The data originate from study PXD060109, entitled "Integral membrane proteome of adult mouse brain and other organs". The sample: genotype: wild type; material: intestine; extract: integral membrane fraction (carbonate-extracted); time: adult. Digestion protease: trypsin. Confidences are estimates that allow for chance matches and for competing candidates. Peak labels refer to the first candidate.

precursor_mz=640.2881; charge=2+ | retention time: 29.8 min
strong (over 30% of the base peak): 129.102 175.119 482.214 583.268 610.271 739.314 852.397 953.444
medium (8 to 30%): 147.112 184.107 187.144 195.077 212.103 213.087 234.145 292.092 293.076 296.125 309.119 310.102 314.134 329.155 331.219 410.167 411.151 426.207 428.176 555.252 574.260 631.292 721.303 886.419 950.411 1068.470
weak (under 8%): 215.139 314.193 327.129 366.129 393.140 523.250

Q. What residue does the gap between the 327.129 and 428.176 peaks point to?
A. A residue mass of 101.048, that of threonine (T), matches the observed gap of 101.047.

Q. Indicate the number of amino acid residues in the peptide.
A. Residue count: 10.

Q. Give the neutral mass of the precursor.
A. M = (m/z − 1.00728) × 2 = 1278.562 Da.

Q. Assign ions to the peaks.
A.
y1+: 175.12
y2+: 331.22
y3+: 482.21
y4+: 610.27
y5+: 739.31
y6+: 852.40
y7+: 953.44
y8+: 1068.47
y9++: 583.27
b2+: 212.10
b3+: 327.13
b4+: 428.18
y2-NH3+: 314.19
y5-H2O+: 721.30
y9-H2O++: 574.26
b2-NH3+: 195.08
b3-H2O+: 309.12
b3-NH3+: 310.10
b4-H2O+: 410.17
b4-NH3+: 411.15
b5-H2O+: 523.25
a2+: 184.11
int. TI-CO: 187.14
int. PD: 213.09
int. TI: 215.14
int. PDT-H2O: 296.13
int. PDT: 314.13

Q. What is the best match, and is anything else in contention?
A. NPDTIEQC(+47.98)RR
Assignment confidence: good, 90%
Other contenders: -

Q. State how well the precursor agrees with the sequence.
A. Against the calculated m/z of 640.2884, the error is -0.5 ppm.

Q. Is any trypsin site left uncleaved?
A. n = 1; after R9.